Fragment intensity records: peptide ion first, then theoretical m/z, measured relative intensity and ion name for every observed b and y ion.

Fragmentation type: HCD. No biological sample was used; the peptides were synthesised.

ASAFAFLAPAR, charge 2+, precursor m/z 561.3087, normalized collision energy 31
159.076	5	b2
175.119	8	y1
230.114	6	b3
343.209	23	y3
377.182	12	b4
414.246	52	y4
527.330	61	y5
674.398	95	y6
745.436	100	y7
892.504	35	y8
963.541	11	y9

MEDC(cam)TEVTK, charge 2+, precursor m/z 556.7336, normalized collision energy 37
147.113	37	y1
248.160	75	y2
261.090	47	b2
347.229	51	y3
369.179	4	y6++
376.117	15	b3
476.271	29	y4
577.319	34	y5
737.350	44	y6
852.377	100	y7
981.419	66	y8

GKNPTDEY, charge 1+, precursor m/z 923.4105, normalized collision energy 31
182.081	3	y1
186.124	20	b2
300.167	21	b3
311.124	4	y2
426.151	3	y3
498.267	7	b5
527.198	6	y4
613.294	18	b6
624.251	100	y5
738.294	11	y6
742.337	8	b7

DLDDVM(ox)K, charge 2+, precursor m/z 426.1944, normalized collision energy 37
147.113	35	y1
229.118	27	b2
294.148	100	y2
344.145	6	b3
393.217	34	y3
459.172	4	b4
508.244	21	y4
623.271	40	y5

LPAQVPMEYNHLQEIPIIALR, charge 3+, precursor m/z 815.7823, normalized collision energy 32
175.119	9	y1
211.144	16	b2
282.181	8	b3
288.203	2	y2
341.734	2	y6++
359.240	9	y3
410.240	25	b4
472.324	4	y4
509.308	16	b5
585.408	1	y5
640.808	6	b11++
651.898	6	y11++
682.461	49	y6
697.350	2	b12++
708.920	3	y12++
761.380	2	b13++
790.451	4	y13++
795.545	13	y7
825.901	5	b14++
854.973	5	y14++
866.444	2	b8
882.443	1	b15++
920.493	5	y15++
924.588	17	y8
969.019	100	y16++
1018.554	18	y17++
1052.646	35	y9
1082.583	3	y18++
1118.101	10	y19++
1165.730	19	y10
1302.789	6	y11
1416.832	5	y12
1579.896	2	y13